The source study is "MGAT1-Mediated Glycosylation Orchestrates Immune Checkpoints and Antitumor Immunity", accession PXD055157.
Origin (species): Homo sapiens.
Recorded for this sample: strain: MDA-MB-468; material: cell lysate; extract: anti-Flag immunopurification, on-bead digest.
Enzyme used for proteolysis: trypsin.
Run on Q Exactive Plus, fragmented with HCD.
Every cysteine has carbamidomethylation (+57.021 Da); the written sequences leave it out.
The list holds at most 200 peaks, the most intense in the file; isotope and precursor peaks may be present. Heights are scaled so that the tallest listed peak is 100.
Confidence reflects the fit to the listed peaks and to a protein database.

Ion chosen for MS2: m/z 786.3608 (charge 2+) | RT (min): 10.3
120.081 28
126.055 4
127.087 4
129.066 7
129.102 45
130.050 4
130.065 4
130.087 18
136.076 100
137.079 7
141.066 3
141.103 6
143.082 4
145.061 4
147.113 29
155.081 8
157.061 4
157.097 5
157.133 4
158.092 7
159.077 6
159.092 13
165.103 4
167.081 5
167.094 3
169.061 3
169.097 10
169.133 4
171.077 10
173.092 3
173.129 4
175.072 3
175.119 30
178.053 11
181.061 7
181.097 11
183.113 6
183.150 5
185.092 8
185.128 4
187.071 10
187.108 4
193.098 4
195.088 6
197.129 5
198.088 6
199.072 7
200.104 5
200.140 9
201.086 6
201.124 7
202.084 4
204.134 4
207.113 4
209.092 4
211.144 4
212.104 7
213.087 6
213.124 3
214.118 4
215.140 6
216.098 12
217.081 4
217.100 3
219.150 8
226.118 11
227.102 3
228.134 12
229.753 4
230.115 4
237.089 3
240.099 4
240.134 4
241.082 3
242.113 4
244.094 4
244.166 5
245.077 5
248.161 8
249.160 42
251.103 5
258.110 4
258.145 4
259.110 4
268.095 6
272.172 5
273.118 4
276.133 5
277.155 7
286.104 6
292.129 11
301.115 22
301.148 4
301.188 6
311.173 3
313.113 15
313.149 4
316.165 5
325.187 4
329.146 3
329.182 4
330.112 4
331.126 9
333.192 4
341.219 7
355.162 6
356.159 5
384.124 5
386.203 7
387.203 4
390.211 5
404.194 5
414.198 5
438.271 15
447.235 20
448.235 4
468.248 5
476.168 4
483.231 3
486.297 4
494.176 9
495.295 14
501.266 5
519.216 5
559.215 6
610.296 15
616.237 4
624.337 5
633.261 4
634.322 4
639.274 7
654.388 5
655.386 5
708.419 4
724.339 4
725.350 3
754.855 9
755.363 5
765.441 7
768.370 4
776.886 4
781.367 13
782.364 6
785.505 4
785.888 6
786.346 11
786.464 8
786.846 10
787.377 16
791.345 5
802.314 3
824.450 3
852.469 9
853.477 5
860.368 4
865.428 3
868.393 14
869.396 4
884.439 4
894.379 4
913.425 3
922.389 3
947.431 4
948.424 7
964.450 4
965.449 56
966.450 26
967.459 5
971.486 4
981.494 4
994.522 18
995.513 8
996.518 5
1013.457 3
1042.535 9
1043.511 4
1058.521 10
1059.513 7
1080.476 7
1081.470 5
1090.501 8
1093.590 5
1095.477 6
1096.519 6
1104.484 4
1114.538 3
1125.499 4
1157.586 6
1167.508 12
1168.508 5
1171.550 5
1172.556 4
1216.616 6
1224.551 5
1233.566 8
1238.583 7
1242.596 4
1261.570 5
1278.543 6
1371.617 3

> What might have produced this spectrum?
LYQSDPSGNYGGWK
Match probability: 99%
Other possibilities: none close

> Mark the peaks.
129.102 [y1-18]; 130.087 [y1-17]; 136.076 [immonium Y]; 137.079 [immonium Y isotope]; 147.113 [y1]; 159.092 [immonium W]; 242.113 [int PSG]; 249.160 [a2]; 277.155 [b2]; 313.113 [int QSD-18]; 316.165 [y2-17]; 331.126 [int QSD]; 333.192 [y2]; 356.159 [int PSGN]; 390.211 [y3]; 447.235 [y4]; 448.235 [y4 isotope]; 483.231 [y9^2+]; 519.216 [int PSGNY]; 610.296 [y5]; 639.274 [y12-18^2+]; 724.339 [y6]; 781.367 [y7]; 782.364 [y7 isotope]; 868.393 [y8]; 869.396 [y8 isotope]; 947.431 [y9-18]; 948.424 [y9-17]; 965.449 [y9]; 966.450 [y9 isotope]; 967.459 [y9 2nd isotope]; 1080.476 [y10]; 1081.470 [y10 isotope]; 1125.499 [b10]; 1167.508 [y11]; 1168.508 [y11 isotope]; 1278.543 [y12-17]

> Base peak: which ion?
Ion: immonium Y. m/z: 136.076. Corresponds to the immonium ion of tyrosine.